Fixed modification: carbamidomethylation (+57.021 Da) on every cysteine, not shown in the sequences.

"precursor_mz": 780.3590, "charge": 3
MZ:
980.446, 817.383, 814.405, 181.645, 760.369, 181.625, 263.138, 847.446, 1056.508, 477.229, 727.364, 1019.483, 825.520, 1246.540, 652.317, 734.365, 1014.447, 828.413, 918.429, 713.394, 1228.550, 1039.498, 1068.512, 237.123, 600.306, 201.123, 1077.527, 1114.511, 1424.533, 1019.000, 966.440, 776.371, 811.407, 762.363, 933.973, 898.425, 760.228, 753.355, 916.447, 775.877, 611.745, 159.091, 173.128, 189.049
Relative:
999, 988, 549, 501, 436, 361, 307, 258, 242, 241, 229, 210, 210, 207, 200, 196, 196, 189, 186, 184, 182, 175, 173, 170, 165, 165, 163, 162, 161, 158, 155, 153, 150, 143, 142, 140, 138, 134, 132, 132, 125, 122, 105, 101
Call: SGIQDVEVDSDTLYGPWSDAGK
Chance of being right: 0.90
Mods: none; Bond coverage: 7 of 21
Matched peaks: 159.091 = immonium W, 477.229 = y5, 600.306 = b6, 760.369 = y7, 817.383 = y8, 828.413 = b8, 980.446 = y9, 1246.540 = b12

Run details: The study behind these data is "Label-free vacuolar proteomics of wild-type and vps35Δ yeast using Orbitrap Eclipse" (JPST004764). Species sampled: Saccharomyces cerevisiae. Recorded for this sample: strain: BY4741; material: isolated vacuoles; genotype: vps35 deletion; time: stationary phase. Proteolysis: trypsin. Instrument: Orbitrap Eclipse; fragmentation: HCD.